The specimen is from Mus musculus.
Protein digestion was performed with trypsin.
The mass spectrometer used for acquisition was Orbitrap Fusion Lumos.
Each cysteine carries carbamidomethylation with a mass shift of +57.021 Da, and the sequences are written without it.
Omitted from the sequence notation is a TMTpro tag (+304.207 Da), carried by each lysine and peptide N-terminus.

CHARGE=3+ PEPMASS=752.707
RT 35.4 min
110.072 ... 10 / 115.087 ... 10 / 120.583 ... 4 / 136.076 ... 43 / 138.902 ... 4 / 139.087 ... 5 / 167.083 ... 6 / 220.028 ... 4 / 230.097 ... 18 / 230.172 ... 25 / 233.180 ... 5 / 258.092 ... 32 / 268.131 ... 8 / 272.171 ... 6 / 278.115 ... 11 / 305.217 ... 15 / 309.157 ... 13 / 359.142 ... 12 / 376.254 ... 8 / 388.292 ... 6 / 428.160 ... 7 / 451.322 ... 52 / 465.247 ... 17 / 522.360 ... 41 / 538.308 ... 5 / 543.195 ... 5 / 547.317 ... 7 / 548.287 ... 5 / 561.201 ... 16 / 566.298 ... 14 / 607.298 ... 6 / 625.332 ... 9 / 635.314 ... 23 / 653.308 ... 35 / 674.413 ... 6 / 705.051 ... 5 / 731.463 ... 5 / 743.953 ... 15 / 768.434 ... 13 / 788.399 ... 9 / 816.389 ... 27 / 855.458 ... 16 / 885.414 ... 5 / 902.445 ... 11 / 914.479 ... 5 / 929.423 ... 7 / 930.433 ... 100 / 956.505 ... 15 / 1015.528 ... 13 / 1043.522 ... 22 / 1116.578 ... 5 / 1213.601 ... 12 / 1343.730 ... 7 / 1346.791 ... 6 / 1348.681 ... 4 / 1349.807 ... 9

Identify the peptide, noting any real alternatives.
CTSYNIPCTSDMAK (secure)

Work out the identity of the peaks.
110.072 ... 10 [n/a] / 115.087 ... 10 [n/a] / 120.583 ... 4 [n/a] / 136.076 ... 43 [immonium Y] / 138.902 ... 4 [n/a] / 139.087 ... 5 [n/a] / 167.083 ... 6 [n/a] / 220.028 ... 4 [n/a] / 230.097 ... 18 [PC-CO internal] / 230.172 ... 25 [n/a] / 233.180 ... 5 [n/a] / 258.092 ... 32 [PC internal] / 268.131 ... 8 [n/a] / 272.171 ... 6 [n/a] / 278.115 ... 11 [YN internal] / 305.217 ... 15 [whole tag] / 309.157 ... 13 [n/a] / 359.142 ... 12 [PCT internal] / 376.254 ... 8 [n/a] / 388.292 ... 6 [n/a] / 428.160 ... 7 [n/a] / 451.322 ... 52 [y1+] / 465.247 ... 17 [b1+] / 522.360 ... 41 [y2+] / 538.308 ... 5 [a2+] / 543.195 ... 5 [n/a] / 547.317 ... 7 [n/a] / 548.287 ... 5 [b2-H2O+] / 561.201 ... 16 [PCTSD internal] / 566.298 ... 14 [b2+] / 607.298 ... 6 [y8++] / 625.332 ... 9 [a3+] / 635.314 ... 23 [b3-H2O+] / 653.308 ... 35 [n/a] / 674.413 ... 6 [n/a] / 705.051 ... 5 [n/a] / 731.463 ... 5 [n/a] / 743.953 ... 15 [n/a] / 768.434 ... 13 [y4+] / 788.399 ... 9 [a4+] / 816.389 ... 27 [b4+] / 855.458 ... 16 [y5+] / 885.414 ... 5 [n/a] / 902.445 ... 11 [a5+] / 914.479 ... 5 [n/a] / 929.423 ... 7 [n/a] / 930.433 ... 100 [b5+] / 956.505 ... 15 [y6+] / 1015.528 ... 13 [a6+] / 1043.522 ... 22 [b6+] / 1116.578 ... 5 [n/a] / 1213.601 ... 12 [y8+] / 1343.730 ... 7 [n/a] / 1346.791 ... 6 [n/a] / 1348.681 ... 4 [n/a] / 1349.807 ... 9 [n/a]

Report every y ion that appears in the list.
y1, y2, y4, y5, y6 and y8.

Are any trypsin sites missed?
None were missed.